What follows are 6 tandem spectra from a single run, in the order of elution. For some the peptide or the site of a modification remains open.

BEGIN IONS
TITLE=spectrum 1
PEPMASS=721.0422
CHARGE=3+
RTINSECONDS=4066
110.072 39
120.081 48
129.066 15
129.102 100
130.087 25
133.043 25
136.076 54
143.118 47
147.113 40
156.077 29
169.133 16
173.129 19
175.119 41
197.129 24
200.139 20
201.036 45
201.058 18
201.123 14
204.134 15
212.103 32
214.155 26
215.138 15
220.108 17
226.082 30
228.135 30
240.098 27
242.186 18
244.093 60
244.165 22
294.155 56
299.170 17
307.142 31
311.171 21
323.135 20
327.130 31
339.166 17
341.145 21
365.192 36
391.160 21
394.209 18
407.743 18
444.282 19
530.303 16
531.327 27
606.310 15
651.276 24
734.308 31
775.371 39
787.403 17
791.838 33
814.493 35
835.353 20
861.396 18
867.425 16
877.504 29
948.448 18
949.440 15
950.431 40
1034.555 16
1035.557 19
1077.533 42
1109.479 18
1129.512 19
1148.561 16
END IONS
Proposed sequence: QIEQDAPVNEASPHIANIGR as its M+2 isotope [0.35]; SLFGHTVGGAAGAVSRITGAM(ox)GK [0.10]
Assigned peaks (top candidate): 175.119 is y(1); 110.072 is H immonium; 877.504 is y(8); 214.155 is a(2); 1035.557 is y(10); 530.303 is y(5)

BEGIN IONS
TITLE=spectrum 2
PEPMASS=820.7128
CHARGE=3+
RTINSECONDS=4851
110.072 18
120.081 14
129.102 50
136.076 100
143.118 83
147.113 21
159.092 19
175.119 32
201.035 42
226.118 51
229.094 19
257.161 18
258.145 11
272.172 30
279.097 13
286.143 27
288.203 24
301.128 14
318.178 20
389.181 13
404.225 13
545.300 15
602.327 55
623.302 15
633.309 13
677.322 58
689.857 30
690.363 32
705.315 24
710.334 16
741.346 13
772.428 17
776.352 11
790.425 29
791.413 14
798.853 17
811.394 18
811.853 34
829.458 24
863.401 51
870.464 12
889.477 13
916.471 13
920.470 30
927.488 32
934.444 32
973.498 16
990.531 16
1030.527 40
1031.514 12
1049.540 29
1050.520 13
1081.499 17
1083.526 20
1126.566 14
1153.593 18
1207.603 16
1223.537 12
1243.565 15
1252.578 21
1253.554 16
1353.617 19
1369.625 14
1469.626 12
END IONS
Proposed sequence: GGGIGGSGGFGSSGSGSYGGSGGLGGGLGGGK as its M+1 isotope [0.90]
Assigned peaks: 136.076 is Y immonium; 602.327 is y(8); 129.102 is y(1)-H2O; 1030.527 is y(14); 829.458 is y(11); 147.113 is y(1); 318.178 is y(4); 772.428 is y(10); 973.498 is y(13); 545.300 is y(7); 120.081 is F immonium; 741.346 is y(19) 2+; 916.471 is y(12); 776.352 is y(20)-NH3 2+

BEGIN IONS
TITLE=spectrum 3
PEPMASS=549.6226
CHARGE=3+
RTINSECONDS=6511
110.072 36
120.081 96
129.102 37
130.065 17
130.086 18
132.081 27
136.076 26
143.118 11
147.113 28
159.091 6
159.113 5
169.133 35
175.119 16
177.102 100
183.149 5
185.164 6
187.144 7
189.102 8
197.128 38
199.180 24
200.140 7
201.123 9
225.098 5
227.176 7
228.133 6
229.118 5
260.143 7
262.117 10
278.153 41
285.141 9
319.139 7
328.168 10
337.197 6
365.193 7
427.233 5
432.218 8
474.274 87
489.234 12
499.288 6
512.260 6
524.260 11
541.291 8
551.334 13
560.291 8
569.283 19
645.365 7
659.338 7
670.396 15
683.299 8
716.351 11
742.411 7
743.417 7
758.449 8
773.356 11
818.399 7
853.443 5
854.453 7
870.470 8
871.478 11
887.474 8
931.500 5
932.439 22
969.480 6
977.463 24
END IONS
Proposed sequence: (cam)-FGGLHFFNPVPVMK [0.70]
Assigned peaks: 177.102 is a(1); 120.081 is F immonium; 474.274 is y(4); 278.153 is y(2); 197.128 is int PV; 129.102 is y(1)-H2O; 110.072 is H immonium; 169.133 is int PV-CO; 147.113 is y(1); 977.463 is b(8); 569.283 is b(5); 130.086 is y(1)-NH3; 670.396 is y(6); 489.234 is b(8) 2+; 716.351 is b(6); 328.168 is int PVM; 262.117 is b(2); 285.141 is b(5) 2+; 432.218 is b(4); 319.139 is b(3); 365.193 is int GGLH; 260.143 is y(2)-H2O; 228.133 is int GGL; 931.500 is y(8); 427.233 is int VPVM

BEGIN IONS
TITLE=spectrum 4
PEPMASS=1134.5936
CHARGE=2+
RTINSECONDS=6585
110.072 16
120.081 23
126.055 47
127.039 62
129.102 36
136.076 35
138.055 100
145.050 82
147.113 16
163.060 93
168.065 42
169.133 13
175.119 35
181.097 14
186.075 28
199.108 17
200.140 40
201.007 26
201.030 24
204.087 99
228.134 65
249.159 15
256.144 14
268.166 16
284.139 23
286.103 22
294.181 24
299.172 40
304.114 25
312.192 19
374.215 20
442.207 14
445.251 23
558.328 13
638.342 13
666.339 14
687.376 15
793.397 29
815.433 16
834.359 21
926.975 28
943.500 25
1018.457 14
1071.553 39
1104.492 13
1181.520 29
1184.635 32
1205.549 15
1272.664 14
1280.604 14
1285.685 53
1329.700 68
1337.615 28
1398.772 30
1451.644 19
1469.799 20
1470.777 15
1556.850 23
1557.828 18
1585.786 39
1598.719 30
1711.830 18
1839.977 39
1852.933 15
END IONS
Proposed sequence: NLAEPWSALTLQQQELAAQR as its M+1 isotope [0.99]
Assigned peaks: 228.134 is b(2); 1285.685 is y(11); 299.172 is b(3); 200.140 is a(2); 1071.553 is y(9); 1839.977 is y(16); 175.119 is y(1); 1184.635 is y(10); 1398.772 is y(12); 943.500 is y(8); 1556.850 is y(14); 445.251 is y(4); 1469.799 is y(13); 374.215 is y(3); 815.433 is y(7); 687.376 is y(6); 442.207 is int PWSA; 558.328 is y(5)

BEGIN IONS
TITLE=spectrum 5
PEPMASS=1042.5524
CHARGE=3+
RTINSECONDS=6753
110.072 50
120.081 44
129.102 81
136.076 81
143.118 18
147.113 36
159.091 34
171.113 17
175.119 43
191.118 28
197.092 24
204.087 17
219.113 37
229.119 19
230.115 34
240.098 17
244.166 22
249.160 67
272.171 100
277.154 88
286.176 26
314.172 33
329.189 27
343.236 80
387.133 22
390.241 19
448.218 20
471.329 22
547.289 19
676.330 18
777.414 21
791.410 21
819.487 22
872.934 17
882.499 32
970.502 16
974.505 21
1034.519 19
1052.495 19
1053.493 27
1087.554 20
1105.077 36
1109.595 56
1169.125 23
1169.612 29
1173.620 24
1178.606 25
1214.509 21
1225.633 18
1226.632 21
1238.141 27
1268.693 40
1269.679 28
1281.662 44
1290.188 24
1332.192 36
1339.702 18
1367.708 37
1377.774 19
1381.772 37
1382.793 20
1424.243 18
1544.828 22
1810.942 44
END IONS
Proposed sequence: YLIATSEQPIAAFHRDEWLPESALPIR as its M+2 isotope [0.90]
Assigned peaks: 277.154 is b(2); 136.076 is Y immonium; 249.160 is a(2); 1109.595 is y(19) 2+; 110.072 is H immonium; 120.081 is F immonium; 1281.662 is y(22) 2+; 175.119 is y(1); 1367.708 is y(24) 2+; 1332.192 is y(23) 2+; 159.091 is W immonium; 882.499 is y(8); 1169.612 is b(11)-H2O; 1238.141 is y(21) 2+; 286.176 is int IAT; 1173.620 is y(20) 2+; 791.410 is y(13) 2+; 390.241 is b(3); 1225.633 is b(21)-H2O 2+; 1424.243 is y(25) 2+

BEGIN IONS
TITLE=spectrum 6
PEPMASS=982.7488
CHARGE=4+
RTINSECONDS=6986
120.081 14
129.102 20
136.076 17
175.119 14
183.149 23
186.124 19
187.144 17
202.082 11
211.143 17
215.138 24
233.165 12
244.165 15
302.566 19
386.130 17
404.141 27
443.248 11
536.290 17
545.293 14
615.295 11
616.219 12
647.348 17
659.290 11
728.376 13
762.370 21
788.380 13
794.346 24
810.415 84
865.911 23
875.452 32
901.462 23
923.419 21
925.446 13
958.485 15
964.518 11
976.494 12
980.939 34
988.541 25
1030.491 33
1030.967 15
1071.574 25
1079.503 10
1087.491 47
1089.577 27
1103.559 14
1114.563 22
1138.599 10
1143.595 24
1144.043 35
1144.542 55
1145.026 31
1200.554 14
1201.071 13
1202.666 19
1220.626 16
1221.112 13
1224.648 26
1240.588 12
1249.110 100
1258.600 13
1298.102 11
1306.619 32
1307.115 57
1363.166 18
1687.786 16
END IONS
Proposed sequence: IFKDEELITLIDPILNVDDSNRDGYIDYPEFVR as its M+1 isotope [0.99]
Assigned peaks: 1249.110 is y(21) 2+; 810.415 is y(6); 1307.115 is y(22) 2+ iso1; 1144.542 is y(19) 2+ iso1; 1087.491 is y(18) 2+; 1144.043 is y(19) 2+; 980.939 is y(16) 2+; 1030.491 is y(17) 2+; 875.452 is b(7); 1306.619 is y(22) 2+; 1089.577 is b(9); 988.541 is b(8); 1071.574 is b(9)-H2O; 215.138 is int IT; 183.149 is int PI-CO; 865.911 is y(14) 2+; 923.419 is y(15) 2+; 762.370 is b(6); 1202.666 is b(10); 186.124 is b(3)-H2O 2+; 1363.166 is y(23) 2+; 647.348 is y(5); 187.144 is int IT-CO; 536.290 is b(9)-H2O 2+; 211.143 is int PI; 136.076 is Y immonium; 545.293 is b(9) 2+; 1200.554 is y(20) 2+; 175.119 is y(1); 120.081 is F immonium; 925.446 is y(7); 1258.600 is y(10); 233.165 is a(2); 1240.588 is y(10)-H2O; 202.082 is int SN; 1298.102 is y(22)-NH3 2+; 443.248 is int TLID

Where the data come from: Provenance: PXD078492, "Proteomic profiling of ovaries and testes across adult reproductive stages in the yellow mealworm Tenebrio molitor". Sample origin: Tenebrio molitor. Sample details: material: ovary; time: 1 days post-eclosion. Proteolysis was carried out with trypsin. MS2 spectra: HCD, acquired on Q Exactive HF.